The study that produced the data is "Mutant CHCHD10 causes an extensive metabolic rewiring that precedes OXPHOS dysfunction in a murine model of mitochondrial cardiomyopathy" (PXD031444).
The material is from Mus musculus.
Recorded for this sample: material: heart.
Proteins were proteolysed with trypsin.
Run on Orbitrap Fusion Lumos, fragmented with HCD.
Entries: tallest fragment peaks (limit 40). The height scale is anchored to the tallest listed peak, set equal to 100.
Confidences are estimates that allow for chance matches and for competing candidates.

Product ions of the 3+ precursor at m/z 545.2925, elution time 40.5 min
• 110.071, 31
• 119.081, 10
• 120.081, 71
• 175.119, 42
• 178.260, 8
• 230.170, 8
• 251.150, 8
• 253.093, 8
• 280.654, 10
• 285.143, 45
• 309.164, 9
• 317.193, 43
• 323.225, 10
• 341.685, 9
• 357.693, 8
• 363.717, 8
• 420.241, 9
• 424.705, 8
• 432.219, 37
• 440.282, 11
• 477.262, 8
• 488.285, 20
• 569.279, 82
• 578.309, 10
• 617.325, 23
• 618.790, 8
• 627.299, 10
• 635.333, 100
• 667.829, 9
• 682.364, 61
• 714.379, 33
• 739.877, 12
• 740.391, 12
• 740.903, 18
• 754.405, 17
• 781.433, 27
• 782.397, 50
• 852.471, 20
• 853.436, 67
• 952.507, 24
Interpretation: (tmtpro)-DGTGFAVIHDAAR (confidence 99%)
Molecular formula: C65[13C]7H113N19[15N]2O22 | Precursor error: +0.7 ppm | Matched intensity: 79% | Bonds covered: 11 of 12 | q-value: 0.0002 | Protein's organism: Mus musculus | Observed mass: 1632.856 Da | Order not shown by the fragments: none
Explained peaks: 110.071 (H immonium), 120.081 (F immonium), 175.119 (y1), 251.150 (internal-IH), 253.093 (internal-HD), 285.143 (y5 2+), 317.193 (y3), 341.685 (y6 2+), 420.241 (b1), 432.219 (y4), 477.262 (b2), 569.279 (y5), 578.309 (b3), 617.325 (b4-H2O), 635.333 (b4), 682.364 (y6), 754.405 (a5), 781.433 (y7), 782.397 (b5), 852.471 (y8), 853.436 (b6), 952.507 (b7)